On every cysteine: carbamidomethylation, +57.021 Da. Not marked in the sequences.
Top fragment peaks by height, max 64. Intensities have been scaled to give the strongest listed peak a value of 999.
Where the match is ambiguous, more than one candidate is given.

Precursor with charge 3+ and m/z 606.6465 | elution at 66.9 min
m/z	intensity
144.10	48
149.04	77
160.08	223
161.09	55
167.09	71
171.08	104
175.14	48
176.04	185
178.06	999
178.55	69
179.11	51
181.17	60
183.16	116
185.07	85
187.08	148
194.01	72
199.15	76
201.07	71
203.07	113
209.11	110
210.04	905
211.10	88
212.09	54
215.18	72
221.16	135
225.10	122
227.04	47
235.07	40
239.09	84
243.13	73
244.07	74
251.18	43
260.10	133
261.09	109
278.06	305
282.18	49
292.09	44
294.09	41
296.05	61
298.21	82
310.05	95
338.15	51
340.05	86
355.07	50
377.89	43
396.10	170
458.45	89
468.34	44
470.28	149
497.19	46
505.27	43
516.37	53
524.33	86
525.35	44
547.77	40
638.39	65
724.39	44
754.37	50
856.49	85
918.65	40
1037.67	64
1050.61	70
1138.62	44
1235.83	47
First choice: LPTTLELGHCIIHAEN
Confidence: 0.80
Neutral mass: 1816.918 Da
Annotated peaks: y4 at 470.28 | y7 +CII at 856.49 | y9 +GH at 1050.61 | b11 at 1235.83 | y2-H2O at 244.07 | a2 at 183.16

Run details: Proteins were cut into peptides with trypsin. Fragmentation type: HCD. Low-resolution MS/MS; allow 0.5 m/z on fragment masses.